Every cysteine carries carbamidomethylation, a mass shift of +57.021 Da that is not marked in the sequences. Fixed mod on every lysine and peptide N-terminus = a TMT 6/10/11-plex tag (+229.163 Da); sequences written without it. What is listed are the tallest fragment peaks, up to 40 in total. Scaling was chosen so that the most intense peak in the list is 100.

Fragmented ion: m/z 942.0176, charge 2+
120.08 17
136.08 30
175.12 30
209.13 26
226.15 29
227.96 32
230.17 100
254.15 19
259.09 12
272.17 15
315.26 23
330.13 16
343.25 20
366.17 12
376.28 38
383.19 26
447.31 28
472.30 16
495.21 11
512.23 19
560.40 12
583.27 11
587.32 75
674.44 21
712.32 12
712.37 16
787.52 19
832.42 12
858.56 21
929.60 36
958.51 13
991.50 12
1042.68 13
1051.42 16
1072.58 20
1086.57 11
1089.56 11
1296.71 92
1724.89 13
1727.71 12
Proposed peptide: IEDPLQFVPAGTNPR - high, 99%
Molecular formula: C82[13C]4H136N21[15N]O25
Theoretical neutral mass: 1882.0152 Da
Error: +2.9 ppm
Explained intensity: 46%
Bonds covered: 9 of 14
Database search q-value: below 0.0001
Measured neutral mass: 1882.021 Da
Order taken from the database: P4-L5, P9-N13
Assignments:
  120.08 F immonium
  175.12 y1
  230.17 whole tag
  272.17 y2
  315.26 a1
  343.25 b1
  472.30 b2
  587.32 b3
  712.37 y7
  958.51 y9
  1072.58 b7
  1086.57 y10
  1296.71 y12

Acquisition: The sample comes from Drosophila melanogaster. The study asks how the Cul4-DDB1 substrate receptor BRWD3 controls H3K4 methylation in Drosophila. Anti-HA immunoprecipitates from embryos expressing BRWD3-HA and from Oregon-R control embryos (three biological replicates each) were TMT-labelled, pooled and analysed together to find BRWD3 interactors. Recorded for this sample: material: embryos; time: 18-24 h after egg laying; extract: anti-HA immunoprecipitation; mixed conditions: BRWD3-HA IP and Oregon-R control IP, 3 replicates each. Proteolysis was carried out with trypsin. The measurements used Orbitrap Fusion as the mass spectrometer and HCD for fragmentation.